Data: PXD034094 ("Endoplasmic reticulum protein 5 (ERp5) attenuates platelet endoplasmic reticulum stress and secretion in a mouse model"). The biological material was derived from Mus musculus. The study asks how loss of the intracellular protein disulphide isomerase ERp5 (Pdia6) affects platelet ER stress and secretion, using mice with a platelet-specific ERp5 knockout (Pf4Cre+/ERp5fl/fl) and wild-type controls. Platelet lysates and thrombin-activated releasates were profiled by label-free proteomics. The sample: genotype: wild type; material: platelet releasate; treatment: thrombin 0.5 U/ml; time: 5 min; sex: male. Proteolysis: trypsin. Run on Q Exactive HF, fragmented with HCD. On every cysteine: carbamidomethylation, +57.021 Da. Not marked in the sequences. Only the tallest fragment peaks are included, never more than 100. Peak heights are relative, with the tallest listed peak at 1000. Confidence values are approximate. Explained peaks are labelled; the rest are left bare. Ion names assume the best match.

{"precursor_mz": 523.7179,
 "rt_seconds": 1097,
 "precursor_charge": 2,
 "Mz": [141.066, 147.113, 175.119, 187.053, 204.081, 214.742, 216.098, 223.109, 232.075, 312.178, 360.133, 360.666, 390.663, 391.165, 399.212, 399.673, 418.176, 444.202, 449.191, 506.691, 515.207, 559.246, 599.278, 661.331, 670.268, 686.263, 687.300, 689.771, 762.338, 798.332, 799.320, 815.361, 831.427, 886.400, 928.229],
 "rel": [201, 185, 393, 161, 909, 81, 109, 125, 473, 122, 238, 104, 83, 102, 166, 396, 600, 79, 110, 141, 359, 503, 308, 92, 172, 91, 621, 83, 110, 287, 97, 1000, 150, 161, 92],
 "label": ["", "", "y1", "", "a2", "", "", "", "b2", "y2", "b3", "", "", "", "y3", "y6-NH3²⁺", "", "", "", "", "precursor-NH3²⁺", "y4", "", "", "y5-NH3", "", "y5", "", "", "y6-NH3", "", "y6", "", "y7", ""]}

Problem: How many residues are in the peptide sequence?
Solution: Number of residues: 8.

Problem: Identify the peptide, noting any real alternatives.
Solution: CAQQCSHR
Confidence: 99%

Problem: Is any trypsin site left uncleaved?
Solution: Missed sites: 0.

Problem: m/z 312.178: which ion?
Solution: That's y2 at m/z 312.178, in other words the last 2 residues (HR), charge 1+.

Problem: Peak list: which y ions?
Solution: y1, y2, y3, y4, y5, y6 and y7.

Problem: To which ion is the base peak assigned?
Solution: m/z: 815.361 | Ion: y6 | Description: the last 6 residues (QQCSHR), charge 1+